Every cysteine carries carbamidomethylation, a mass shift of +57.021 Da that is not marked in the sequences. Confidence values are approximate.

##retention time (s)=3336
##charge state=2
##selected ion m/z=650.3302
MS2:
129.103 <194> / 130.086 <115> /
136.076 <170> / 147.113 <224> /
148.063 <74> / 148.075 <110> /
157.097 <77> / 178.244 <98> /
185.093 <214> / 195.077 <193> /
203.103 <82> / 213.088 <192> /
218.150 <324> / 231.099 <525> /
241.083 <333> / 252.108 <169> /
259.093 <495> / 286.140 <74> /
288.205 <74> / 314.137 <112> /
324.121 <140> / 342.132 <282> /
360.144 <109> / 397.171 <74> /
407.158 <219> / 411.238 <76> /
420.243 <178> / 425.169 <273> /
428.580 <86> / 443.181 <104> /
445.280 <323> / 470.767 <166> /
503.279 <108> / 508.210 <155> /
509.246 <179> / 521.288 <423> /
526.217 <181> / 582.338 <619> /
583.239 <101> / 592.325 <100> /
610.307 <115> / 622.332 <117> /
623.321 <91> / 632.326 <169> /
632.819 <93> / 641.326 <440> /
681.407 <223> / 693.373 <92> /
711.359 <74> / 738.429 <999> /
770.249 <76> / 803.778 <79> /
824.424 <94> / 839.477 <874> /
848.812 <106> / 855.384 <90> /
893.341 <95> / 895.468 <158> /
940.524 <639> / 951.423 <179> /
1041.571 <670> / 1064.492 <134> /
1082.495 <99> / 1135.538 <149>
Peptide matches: {"EETTTGVHNLAK": 0.99}
Modifications: none | Chemical formula: C54H90N16O21 | Precursor mass error: -0.6 ppm | Cleavages seen: 9 of 11 | Specificity: one end was not made by the enzyme | Order taken from the database: N9-L10
Interpreted peaks:
y1-H2O	129.103
y1-NH3	130.086
y1	147.113
internal-GV	157.097
internal-TT-H2O	185.093
internal-TT	203.103
y2	218.150
a2	231.099
b2-H2O	241.083
internal-HN	252.108
b2	259.093
b3-H2O	342.132
b3	360.144
y8-H2O^2	411.238
y8^2	420.243
b4-H2O	443.181
y4	445.280
y9^2	470.767
y10^2	521.288
y5	582.338
parent-H2O^2	641.326
y6	681.407
y7	738.429
y8	839.477
b8	855.384
y9	940.524
b9-H2O	951.423
y10	1041.571
b10-H2O	1064.492
b11-H2O	1135.538

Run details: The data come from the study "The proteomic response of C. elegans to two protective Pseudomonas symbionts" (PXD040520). Organism(s): Caenorhabditis elegans. Sample details: material: whole body; genotype: wild type; treatment: Escherichia coli OP50 (control); time: 12 h post L4 (young adult); medium: peptone-free medium plates. Protein cleavage by trypsin. Instrument: Orbitrap Fusion Lumos (fragmentation by HCD).